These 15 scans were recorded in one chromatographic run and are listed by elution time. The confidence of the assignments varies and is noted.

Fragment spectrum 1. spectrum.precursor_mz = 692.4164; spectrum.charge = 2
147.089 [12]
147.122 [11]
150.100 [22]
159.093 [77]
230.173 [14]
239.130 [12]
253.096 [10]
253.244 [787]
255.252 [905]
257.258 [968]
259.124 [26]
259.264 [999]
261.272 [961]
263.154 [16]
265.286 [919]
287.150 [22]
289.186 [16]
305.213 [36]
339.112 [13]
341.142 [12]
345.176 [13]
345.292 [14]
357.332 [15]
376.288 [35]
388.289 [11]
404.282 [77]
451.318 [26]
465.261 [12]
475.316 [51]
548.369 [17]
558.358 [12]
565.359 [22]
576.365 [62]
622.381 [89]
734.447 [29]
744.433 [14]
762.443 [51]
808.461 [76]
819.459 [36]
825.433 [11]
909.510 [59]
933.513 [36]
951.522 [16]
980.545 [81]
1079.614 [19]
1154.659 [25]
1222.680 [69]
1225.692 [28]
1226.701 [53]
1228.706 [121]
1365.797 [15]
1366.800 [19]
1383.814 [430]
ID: [TMTpro]-VATWGNK[TMTpro] (prob. 90%)
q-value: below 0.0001
Labelled peaks: 1383.81 -> p+; 622.38 -> y3+; 980.55 -> y6+; 404.28 -> b1+; 159.09 -> imm(W); 808.46 -> y4+; 576.37 -> b3+; 909.51 -> y5+; 475.32 -> b2+; 762.44 -> b4+; 305.21 -> tag ion; 819.46 -> b5+; 933.51 -> b6+; 376.29 -> a1+; 734.45 -> a4+; 451.32 -> y1+; 565.36 -> y2+; 548.37 -> a3+; 744.43 -> b4-H2O+; 558.36 -> b3-H2O+

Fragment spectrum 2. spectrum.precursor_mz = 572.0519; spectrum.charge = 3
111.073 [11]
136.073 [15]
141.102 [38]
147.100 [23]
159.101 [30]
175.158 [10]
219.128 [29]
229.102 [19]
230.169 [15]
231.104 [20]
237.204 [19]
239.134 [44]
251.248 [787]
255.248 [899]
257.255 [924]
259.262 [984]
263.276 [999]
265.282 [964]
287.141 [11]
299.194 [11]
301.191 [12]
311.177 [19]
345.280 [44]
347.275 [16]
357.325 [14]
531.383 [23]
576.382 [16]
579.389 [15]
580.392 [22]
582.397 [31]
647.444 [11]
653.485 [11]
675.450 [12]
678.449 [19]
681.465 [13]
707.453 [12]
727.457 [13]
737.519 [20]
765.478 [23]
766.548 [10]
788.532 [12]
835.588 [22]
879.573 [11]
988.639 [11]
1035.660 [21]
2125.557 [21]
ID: [TMTpro]-K[TMTpro]VISLNK[TMTpro] (prob. 90%)
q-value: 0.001; Organism: Cricetulus griseus
Labelled peaks: 765.48 -> y4+; 737.52 -> b1+; 678.45 -> y3+

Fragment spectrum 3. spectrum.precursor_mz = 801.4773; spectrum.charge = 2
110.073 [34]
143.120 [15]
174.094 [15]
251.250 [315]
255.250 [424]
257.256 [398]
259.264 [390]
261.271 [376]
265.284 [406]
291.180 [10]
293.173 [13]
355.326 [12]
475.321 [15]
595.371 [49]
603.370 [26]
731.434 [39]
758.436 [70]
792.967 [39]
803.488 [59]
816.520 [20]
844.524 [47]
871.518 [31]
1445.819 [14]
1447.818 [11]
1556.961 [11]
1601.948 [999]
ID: [TMTpro]-GIQQLYGSK[TMTpro] (prob. 90%)
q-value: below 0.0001
Labelled peaks: 1601.95 -> p+; 758.44 -> y4+; 595.37 -> y3+; 844.52 -> b5+; 731.43 -> b4+; 792.97 -> p-NH3++; 871.52 -> y5+; 603.37 -> b3+; 816.52 -> a5+; 475.32 -> b2+

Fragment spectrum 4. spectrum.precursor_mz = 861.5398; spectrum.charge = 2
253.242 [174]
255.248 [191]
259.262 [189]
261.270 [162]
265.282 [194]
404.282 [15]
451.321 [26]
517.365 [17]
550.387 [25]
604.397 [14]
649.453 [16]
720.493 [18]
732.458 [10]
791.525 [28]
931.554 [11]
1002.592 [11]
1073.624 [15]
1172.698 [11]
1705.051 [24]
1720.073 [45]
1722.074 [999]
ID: [TMTpro]-VLSQQAAAVVK[TMTpro] (prob. 90%)
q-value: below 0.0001
Labelled peaks: 1722.07 -> p+; 791.53 -> y5+; 451.32 -> y1+; 550.39 -> y2+; 720.49 -> y4+; 517.37 -> b2+; 649.45 -> y3+; 1073.62 -> b8+; 404.28 -> b1+; 604.40 -> b3+; 1172.70 -> b9+; 931.55 -> b6+; 1002.59 -> b7+; 732.46 -> b4+

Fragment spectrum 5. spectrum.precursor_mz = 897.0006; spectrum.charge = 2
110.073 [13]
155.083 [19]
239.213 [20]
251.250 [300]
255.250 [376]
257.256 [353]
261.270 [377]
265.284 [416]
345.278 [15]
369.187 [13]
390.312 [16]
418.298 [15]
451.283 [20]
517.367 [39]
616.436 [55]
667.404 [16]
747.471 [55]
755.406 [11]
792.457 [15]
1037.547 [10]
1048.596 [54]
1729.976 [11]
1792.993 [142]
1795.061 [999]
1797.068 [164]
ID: [TMTpro]-FMATQIASGMK[TMTpro] (prob. 60%)
Labelled peaks: 1792.99 -> p+; 755.41 -> b4+

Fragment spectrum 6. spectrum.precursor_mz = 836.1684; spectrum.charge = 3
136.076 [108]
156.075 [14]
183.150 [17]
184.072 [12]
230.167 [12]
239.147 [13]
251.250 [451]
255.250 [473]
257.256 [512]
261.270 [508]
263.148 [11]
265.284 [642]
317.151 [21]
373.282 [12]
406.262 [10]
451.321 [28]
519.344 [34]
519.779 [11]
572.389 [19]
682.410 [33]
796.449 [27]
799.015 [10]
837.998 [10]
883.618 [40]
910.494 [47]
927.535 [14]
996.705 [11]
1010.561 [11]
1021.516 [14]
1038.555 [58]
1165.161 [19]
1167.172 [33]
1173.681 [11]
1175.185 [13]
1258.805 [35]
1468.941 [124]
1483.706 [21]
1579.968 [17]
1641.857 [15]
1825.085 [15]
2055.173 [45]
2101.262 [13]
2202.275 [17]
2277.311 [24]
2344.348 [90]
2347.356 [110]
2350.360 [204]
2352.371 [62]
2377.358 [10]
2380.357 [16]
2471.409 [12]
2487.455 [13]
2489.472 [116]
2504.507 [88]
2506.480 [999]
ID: [TMTpro]-TLYNNQPIDFLK[TMTpro]K[TMTpro] (prob. 90%)
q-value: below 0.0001
Labelled peaks: 2506.48 -> p+; 1468.94 -> y7+; 136.08 -> imm(Y); 1038.56 -> b6+; 910.49 -> b5+; 883.62 -> y2+; 1258.81 -> y5+; 519.34 -> b2+; 682.41 -> b3+; 451.32 -> y1+; 796.45 -> b4+; 572.39 -> y4++; 1579.97 -> y8-NH3+; 1825.09 -> y10+; 1021.52 -> b6-NH3+; 1010.56 -> a6+; 996.71 -> y3+; 406.26 -> b1+

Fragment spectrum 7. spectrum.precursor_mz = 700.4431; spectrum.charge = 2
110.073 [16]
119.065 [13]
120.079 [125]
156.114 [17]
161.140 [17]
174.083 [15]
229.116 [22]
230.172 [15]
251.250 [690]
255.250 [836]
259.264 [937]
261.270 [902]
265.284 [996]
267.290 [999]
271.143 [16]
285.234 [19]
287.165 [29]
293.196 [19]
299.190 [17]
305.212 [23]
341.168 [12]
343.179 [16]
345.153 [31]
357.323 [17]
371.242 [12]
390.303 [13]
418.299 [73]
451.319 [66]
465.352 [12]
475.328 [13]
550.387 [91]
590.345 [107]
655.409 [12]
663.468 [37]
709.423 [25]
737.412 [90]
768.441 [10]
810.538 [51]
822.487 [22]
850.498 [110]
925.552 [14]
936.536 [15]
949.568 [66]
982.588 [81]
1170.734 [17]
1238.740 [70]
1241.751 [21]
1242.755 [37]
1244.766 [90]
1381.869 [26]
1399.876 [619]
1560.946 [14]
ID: [TMTpro]-IGDFIVK[TMTpro] (prob. 90%)
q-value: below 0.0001; Organism: Cricetulus griseus
Labelled peaks: 1399.88 -> p+; 120.08 -> imm(F); 850.50 -> b5+; 590.35 -> b3+; 550.39 -> y2+; 737.41 -> b4+; 982.59 -> y6+; 418.30 -> b1+; 949.57 -> b6+; 451.32 -> y1+; 810.54 -> y4+; 663.47 -> y3+; 709.42 -> a4+; 305.21 -> tag ion; 390.30 -> a1+

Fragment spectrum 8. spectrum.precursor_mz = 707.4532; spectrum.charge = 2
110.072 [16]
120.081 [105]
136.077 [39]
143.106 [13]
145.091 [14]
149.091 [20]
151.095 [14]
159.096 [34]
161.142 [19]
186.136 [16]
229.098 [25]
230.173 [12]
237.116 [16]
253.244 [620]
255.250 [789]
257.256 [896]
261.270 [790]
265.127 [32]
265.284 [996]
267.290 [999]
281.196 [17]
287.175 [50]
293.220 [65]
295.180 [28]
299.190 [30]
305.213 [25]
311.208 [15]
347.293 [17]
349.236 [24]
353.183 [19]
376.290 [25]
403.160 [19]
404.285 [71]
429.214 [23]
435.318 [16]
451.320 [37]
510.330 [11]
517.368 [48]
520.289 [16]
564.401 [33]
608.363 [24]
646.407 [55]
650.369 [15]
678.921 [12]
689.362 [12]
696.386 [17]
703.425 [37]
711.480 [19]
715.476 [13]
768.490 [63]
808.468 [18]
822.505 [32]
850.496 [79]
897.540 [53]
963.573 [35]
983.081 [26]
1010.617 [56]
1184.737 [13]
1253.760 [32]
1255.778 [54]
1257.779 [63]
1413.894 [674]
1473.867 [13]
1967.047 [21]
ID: [TMTpro]-VLEGFIK[TMTpro] (prob. 90%)
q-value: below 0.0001; Organism: Cricetulus griseus
Labelled peaks: 1413.89 -> p+; 120.08 -> imm(F); 850.50 -> b5+; 404.29 -> b1+; 768.49 -> y4+; 1010.62 -> y6+; 646.41 -> b3+; 897.54 -> y5+; 517.37 -> b2+; 451.32 -> y1+; 703.43 -> b4+; 963.57 -> b6+; 564.40 -> y2+; 822.51 -> a5+; 305.21 -> tag ion; 376.29 -> a1+; 711.48 -> y3+

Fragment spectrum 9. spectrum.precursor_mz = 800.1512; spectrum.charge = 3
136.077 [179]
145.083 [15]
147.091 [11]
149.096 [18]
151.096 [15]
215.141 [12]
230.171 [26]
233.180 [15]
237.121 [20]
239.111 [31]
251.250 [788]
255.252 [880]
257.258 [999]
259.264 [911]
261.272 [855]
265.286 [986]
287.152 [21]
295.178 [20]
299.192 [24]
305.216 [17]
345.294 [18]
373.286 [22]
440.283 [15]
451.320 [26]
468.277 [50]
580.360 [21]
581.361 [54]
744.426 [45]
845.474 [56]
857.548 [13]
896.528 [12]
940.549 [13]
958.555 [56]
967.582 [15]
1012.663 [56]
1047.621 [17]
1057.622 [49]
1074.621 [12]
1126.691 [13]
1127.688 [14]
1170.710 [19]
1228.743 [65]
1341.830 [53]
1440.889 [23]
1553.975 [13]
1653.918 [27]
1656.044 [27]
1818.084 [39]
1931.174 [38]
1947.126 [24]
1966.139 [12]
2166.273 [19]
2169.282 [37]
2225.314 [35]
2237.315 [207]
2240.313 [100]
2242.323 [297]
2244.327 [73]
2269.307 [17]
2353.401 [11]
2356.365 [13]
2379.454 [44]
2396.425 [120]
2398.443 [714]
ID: [TMTpro]-YLYTLVITDK[TMTpro]EK[TMTpro] (prob. 90%)
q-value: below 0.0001
Labelled peaks: 2398.44 -> p+; 136.08 -> imm(Y); 1228.74 -> y5+; 958.56 -> b5+; 1012.66 -> y3+; 845.47 -> b4+; 581.36 -> b2+; 1341.83 -> y6+; 468.28 -> b1+; 1057.62 -> b6+; 744.43 -> b3+; 1818.08 -> y10+; 1931.17 -> y11+; 451.32 -> y1+; 1440.89 -> y7+; 580.36 -> y2+; 1170.71 -> b7+; 305.22 -> tag ion; 440.28 -> a1+; 1127.69 -> y4+; 940.55 -> b5-H2O+; 1553.98 -> y8+

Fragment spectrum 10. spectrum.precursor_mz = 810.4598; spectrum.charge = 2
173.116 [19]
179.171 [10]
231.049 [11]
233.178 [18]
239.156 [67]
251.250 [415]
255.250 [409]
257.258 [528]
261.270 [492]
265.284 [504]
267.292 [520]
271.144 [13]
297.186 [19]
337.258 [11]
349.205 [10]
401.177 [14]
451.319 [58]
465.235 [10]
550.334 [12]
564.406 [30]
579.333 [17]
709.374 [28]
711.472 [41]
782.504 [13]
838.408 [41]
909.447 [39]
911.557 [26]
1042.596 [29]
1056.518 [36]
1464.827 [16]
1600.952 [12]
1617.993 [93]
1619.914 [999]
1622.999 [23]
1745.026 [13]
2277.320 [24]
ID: [TMTpro]-C[Carbamidomethyl]IMEAFIK[TMTpro] (prob. 90%)
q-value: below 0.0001
Labelled peaks: 1619.91 -> p+; 451.32 -> y1+; 838.41 -> b4+; 711.47 -> y3+; 909.45 -> b5+; 1056.52 -> b6+; 564.41 -> y2+; 1042.60 -> y6+; 709.37 -> b3+; 911.56 -> y5+; 782.50 -> y4+; 550.33 -> a2+

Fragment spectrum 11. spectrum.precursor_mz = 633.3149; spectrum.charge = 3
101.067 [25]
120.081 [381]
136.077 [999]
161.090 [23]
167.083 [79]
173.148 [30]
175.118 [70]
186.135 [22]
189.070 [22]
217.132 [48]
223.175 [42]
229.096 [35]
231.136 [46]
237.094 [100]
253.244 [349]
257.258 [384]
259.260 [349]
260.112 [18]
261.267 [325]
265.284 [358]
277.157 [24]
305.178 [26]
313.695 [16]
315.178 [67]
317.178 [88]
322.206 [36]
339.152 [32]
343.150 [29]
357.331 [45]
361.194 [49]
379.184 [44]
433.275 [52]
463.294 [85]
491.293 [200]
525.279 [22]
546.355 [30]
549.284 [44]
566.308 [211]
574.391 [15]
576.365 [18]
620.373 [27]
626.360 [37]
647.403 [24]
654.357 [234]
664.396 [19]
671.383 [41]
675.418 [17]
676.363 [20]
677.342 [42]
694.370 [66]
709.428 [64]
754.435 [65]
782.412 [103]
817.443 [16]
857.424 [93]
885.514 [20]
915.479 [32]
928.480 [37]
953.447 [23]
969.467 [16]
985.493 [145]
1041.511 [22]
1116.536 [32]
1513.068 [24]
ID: [TMTpro]-WYQMGAYQPFFR (prob. 99%)
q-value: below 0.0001
Labelled peaks: 136.08 -> imm(Y); 120.08 -> imm(F); 654.36 -> b2+; 566.31 -> y4+; 491.29 -> b1+; 985.49 -> y8+; 782.41 -> b3+; 857.42 -> y6+; 463.29 -> a1+; 175.12 -> y1+; 694.37 -> y5+; 754.44 -> a3+; 549.28 -> y4-NH3+; 677.34 -> y5-NH3+; 626.36 -> a2+; 928.48 -> y7+; 1116.54 -> y9+; 953.45 -> b5-NH3+; 1041.51 -> b6+; 189.07 -> int. MG

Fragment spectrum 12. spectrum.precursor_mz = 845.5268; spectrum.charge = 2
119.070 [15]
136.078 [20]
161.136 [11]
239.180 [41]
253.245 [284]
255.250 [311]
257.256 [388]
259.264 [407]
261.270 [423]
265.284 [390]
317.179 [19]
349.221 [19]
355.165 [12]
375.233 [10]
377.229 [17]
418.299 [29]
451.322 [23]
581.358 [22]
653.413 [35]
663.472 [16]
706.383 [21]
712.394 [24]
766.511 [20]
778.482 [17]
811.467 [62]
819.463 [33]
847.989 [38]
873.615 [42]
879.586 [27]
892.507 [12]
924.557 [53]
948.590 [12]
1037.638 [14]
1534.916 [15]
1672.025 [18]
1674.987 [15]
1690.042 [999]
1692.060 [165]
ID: [TMTpro]-LYMVLITTK[TMTpro] (prob. 90%)
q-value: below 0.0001
Labelled peaks: 1690.04 -> p+; 811.47 -> b4+; 924.56 -> b5+; 653.41 -> y3+; 418.30 -> b1+; 879.59 -> y5+; 712.39 -> b3+; 451.32 -> y1+; 581.36 -> b2+; 766.51 -> y4+; 136.08 -> imm(Y); 1037.64 -> b6+; 375.23 -> y4-NH3++

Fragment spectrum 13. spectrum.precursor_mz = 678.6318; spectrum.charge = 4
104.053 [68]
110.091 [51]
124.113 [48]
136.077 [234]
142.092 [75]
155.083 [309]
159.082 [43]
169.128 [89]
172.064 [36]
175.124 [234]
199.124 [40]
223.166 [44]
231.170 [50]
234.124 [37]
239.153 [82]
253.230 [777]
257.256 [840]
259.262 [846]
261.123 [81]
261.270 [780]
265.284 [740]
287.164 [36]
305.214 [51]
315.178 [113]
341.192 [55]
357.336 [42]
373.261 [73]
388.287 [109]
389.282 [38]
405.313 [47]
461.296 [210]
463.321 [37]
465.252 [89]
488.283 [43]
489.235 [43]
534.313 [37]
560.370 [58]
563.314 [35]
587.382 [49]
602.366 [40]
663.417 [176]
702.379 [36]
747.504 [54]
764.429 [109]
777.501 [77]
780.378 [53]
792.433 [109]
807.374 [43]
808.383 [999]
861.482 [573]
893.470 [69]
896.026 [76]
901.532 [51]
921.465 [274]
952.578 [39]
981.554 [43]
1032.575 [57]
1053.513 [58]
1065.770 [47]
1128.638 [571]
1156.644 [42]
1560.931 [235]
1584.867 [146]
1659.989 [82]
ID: [TMTpro]-EGADMLMVK[TMTpro]PGLPYLDVVR (prob. 99%)
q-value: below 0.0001; Organism: Cricetulus griseus
Labelled peaks: 808.38 -> b5+; 861.48 -> y7+; 1128.64 -> y10+; 921.47 -> b6+; 1560.93 -> y11+; 136.08 -> imm(Y); 663.42 -> int. MVK[TMTpro]; 792.43 -> b9++; 764.43 -> y6+; 1659.99 -> y12+; 896.03 -> y13++; 373.26 -> y3+; 893.47 -> a6+; 104.05 -> imm(M); 305.21 -> tag ion; 587.38 -> int. K[TMTpro]PG; 488.28 -> y4+; 489.24 -> int. PYLD; 952.58 -> y14++; 534.31 -> a3+

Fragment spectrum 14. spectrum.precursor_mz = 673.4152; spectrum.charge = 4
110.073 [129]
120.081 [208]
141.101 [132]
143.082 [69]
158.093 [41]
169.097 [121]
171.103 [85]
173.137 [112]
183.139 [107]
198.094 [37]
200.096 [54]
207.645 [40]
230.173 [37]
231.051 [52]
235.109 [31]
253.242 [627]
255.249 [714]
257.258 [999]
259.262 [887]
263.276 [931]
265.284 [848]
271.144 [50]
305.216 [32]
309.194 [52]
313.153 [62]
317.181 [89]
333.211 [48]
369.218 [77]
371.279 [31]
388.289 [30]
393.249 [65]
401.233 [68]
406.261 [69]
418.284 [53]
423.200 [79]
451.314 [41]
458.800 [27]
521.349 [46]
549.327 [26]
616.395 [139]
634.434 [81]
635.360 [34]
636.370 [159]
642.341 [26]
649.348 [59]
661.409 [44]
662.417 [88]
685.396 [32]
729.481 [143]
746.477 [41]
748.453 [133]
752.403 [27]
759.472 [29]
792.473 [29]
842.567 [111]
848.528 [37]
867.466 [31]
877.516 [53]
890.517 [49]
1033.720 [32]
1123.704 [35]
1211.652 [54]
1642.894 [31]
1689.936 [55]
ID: [TMTpro]-TPIIIIPAATTSLITMLNAK[TMTpro] (prob. 90%)
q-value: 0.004; Organism: Cricetulus griseus
Labelled peaks: 729.48 -> b4+; 616.40 -> b3+; 842.57 -> b5+; 406.26 -> b1+; 451.31 -> y1+; 305.22 -> tag ion

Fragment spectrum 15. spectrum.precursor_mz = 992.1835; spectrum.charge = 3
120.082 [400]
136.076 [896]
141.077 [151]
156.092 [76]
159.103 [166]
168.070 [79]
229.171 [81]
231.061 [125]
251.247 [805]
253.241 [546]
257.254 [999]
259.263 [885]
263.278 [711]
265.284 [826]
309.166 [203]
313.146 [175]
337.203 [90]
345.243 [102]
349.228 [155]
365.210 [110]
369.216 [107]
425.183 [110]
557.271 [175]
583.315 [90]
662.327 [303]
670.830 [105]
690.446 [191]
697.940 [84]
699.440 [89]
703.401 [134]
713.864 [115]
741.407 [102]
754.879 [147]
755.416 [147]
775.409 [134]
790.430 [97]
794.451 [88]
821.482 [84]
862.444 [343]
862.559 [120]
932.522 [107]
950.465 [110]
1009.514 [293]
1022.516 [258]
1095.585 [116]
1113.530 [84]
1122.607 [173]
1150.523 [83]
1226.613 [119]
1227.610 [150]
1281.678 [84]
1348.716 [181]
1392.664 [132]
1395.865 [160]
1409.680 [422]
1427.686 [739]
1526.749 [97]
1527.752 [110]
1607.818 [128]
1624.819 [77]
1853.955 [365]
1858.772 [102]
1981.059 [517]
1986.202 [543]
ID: [TMTpro]-NLGNSC[Carbamidomethyl]YLNSVVQVLFSIPDFQR (prob. 99%)
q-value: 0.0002; Organism: Cricetulus griseus
Labelled peaks: 136.08 -> imm(Y); 1427.69 -> b10+; 1409.68 -> b10-H2O+; 120.08 -> imm(F); 862.44 -> y7+; 662.33 -> y5+; 1009.51 -> y8+; 1122.61 -> y9+; 1227.61 -> b8+ isotope; 775.41 -> y6+; 703.40 -> b4+; 1607.82 -> b12-H2O+; 1226.61 -> b8+; 950.47 -> b6+; 1527.75 -> b11+ isotope; 790.43 -> b5+; 1526.75 -> b11+; 1113.53 -> b7+

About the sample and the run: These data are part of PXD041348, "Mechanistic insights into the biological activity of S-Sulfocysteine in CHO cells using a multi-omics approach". Species sampled: Cricetulus griseus. Conditions of this sample: run type: fraction series; strain: CHO-K1 GS; material: cells; extract: tryptic peptides, high pH reversed-phase fraction; fraction: fraction 4. Proteins were proteolysed with trypsin. Spectra were acquired on timsTOF Pro.